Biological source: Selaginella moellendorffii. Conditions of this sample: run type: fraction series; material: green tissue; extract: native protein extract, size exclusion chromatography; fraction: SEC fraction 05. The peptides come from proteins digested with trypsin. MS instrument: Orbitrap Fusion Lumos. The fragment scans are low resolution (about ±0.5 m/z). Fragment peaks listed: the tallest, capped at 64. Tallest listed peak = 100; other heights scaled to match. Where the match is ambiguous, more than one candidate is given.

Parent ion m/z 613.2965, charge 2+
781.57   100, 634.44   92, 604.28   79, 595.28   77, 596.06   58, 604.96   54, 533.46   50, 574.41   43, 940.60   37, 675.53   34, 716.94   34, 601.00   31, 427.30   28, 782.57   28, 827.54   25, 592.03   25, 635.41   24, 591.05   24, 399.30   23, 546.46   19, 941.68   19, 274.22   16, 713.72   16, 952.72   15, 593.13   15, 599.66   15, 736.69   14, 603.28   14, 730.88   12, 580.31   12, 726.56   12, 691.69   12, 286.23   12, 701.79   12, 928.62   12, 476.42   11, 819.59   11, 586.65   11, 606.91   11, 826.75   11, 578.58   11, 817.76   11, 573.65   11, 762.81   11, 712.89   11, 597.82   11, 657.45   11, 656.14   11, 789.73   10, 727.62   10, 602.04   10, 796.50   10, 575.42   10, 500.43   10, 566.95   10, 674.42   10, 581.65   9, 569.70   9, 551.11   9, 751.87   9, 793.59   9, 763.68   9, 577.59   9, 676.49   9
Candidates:
#1 EPAFFTGSDVR (confidence 99%)
PTMs: none
Molecular formula: C55H80N14O18
Matched intensity: 41%
Backbone bonds with an ion: 7 of 10
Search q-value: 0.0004
Observed mass: 1224.578 Da
Residues the ladder does not order: E1-P2, S8-D9, V10-R11
Interpreted peaks: {"y2": 274.22, "b4-18": 427.30, "y4": 476.42, "y9(2+)": 500.43, "y5": 533.46, "b5-18": 574.41, "b5-18 M+1": 575.42, "precursor-18(2+)": 604.28, "y6": 634.44, "y6 M+1": 635.41, "b6-18": 675.53, "b6-18 M+1": 676.49, "y7": 781.57, "y7 M+1": 782.57, "b8-18": 819.59, "y8": 928.62, "b9": 952.72}